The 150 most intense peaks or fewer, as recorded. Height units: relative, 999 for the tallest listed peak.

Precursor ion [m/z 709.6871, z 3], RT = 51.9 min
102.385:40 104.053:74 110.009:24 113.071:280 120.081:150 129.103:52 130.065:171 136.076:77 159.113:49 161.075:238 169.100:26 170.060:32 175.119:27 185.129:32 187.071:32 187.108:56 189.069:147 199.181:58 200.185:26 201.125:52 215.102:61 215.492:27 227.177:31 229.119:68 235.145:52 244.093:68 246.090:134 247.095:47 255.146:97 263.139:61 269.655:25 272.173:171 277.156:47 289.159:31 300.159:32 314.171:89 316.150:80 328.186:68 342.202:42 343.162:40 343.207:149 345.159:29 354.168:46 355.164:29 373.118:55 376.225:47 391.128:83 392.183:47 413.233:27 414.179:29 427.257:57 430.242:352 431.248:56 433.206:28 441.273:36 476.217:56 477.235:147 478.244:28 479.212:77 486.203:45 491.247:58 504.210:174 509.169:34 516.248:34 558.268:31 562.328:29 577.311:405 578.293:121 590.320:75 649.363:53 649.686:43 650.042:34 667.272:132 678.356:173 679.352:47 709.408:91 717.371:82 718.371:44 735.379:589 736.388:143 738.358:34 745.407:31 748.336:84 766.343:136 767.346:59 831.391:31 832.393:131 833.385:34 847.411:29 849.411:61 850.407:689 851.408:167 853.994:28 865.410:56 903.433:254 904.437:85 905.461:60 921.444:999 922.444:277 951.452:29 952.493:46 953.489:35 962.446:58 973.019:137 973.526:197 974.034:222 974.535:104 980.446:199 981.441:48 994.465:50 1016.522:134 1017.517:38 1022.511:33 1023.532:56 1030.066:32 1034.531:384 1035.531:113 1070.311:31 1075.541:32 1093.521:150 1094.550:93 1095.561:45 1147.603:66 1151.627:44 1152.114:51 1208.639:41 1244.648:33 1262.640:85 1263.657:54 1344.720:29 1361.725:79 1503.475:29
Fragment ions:
175.119	y1 +R
272.173	y2 +P
343.207	y3 +A
430.242	y4 +S
577.311	y5 +F
289.159	y5^2
678.356	y6 +T
735.379	y7 +G
850.407	y8 +D
921.444	y9 +A
1034.531	y10 +I
1147.603	y11 +I
1262.640	y12 +D
1361.725	y13 +V
667.272	b6
766.343	b7 +V
865.410	b8 +V
980.446	b9 +D
1093.521	b10 +I
255.146	y2-NH3
717.371	y7-H2O
832.393	y8-H2O
833.385	y8-NH3
903.433	y9-H2O
1016.522	y10-H2O
1244.648	y12-H2O
748.336	b7-H2O
847.411	b8-H2O
962.446	b9-H2O
185.129	internal-IA
187.071	internal-AD
187.108	internal-VD-CO
199.181	internal-II-CO
201.125	internal-DL-CO
215.102	internal-VD
227.177	internal-II
229.119	internal-DL
244.093	internal-ADG
314.171	internal-VVD
316.150	internal-SDL
328.186	internal-VDI
342.202	internal-DII
427.257	internal-VVDI
441.273	internal-VDII
104.053	immonium M
120.081	immonium F
431.248	y4 iso1
718.371	y7-H2O iso1
736.388	y7 iso1
767.346	b7 iso1
851.408	y8 iso1
904.437	y9-H2O iso1
922.444	y9 iso1
981.441	b9 iso1
1017.517	y10-H2O iso1
1035.531	y10 iso1
Ranked matches:
1. GM(ox)SDLFVVDIIADGTFSAPR, probability 99%
Molecular formula: C94H147N23O31S
Calculated monoisotopic mass: 2126.0354 Da
Intensity explained: 62%
Backbone bonds with an ion: 14 of 19
Taxon: Cellulophaga lytica
Measured neutral mass: 2126.039 Da
Order taken from the database: G1-F6

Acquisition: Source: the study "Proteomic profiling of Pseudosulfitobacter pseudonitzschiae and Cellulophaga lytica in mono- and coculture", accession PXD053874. The study's record names Cellulophaga lytica and Pseudosulfitobacter pseudonitzschiae. Sample details: material: cells from agar colonies; medium: RMAR agar (1.2% agar). Enzyme used for proteolysis: trypsin. Tandem mass spectra were obtained on Orbitrap Exploris 480 by means of HCD fragmentation.